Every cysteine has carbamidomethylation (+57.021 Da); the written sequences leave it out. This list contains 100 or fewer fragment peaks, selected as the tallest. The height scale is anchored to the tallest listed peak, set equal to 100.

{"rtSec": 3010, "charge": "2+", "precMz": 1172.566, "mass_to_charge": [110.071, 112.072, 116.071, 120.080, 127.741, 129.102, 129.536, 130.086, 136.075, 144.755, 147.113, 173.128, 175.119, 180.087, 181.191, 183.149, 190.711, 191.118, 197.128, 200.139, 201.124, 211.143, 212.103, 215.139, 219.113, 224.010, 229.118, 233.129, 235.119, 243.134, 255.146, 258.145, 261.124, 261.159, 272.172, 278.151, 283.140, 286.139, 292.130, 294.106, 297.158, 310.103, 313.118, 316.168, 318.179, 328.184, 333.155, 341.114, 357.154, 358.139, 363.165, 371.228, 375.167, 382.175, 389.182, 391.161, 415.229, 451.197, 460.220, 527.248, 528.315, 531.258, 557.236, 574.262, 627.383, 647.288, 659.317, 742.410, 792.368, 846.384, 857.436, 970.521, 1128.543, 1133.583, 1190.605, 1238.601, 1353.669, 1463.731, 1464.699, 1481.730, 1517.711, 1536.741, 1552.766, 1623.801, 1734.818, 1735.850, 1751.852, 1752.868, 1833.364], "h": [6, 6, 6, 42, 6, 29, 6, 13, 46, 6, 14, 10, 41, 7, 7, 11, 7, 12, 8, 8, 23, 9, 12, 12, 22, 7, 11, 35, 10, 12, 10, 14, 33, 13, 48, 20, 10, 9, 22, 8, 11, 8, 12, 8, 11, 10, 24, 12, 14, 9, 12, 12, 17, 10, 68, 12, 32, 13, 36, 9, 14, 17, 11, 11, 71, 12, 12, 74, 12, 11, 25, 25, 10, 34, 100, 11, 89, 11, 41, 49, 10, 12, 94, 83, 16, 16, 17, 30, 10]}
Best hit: FANPYQAAQYGYIDDVIE[Methyl]PR, probable
Modifications: methylation on E18
Calculated mass: 2343.1172 Da
Share of listed intensity explained: 73%
Cleavages seen: 17 of 19
Order not shown by the fragments: F1-A2, P4-Y5
What each peak is: {"175.12": "y(1)", "272.17": "y(2)", "415.23": "y(3)", "528.32": "y(4)", "627.38": "y(5)", "742.41": "y(6)", "857.44": "y(7)", "970.52": "y(8)", "1133.58": "y(9)", "1190.61": "y(10)", "1353.67": "y(11)", "1481.73": "y(12)", "1552.77": "y(13)", "1623.80": "y(14)", "1751.85": "y(15)", "219.11": "b(2)", "333.16": "b(3)", "792.37": "b(7)", "255.15": "y(2)-17", "1464.70": "y(12)-17", "1734.82": "y(15)-17", "846.38": "b(8)-17", "191.12": "a(2)", "201.12": "internal ID-28", "212.10": "internal NP", "229.12": "internal ID", "233.13": "internal PY-28", "261.12": "internal PY", "283.14": "internal ANP", "292.13": "internal YQ", "328.18": "internal DVI", "363.17": "internal YQA", "375.17": "internal NPY", "389.18": "internal PYQ", "460.22": "internal PYQA", "531.26": "internal PYQAA", "659.32": "internal PYQAAQ", "120.08": "immonium F", "136.08": "immonium Y", "1752.87": "y(15) isotope"}

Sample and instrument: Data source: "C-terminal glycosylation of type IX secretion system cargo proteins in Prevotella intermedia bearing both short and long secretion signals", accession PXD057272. Sample origin: Prevotella intermedia ATCC 25611 = DSM 20706. Sample details: strain: ATCC 25611; medium: brain-heart infusion and tryptic soy broth with hemin, vitamin K and cysteine; time: 24 h growth. The proteins had been digested by trypsin. Mass spectrometer used: Orbitrap Fusion Lumos.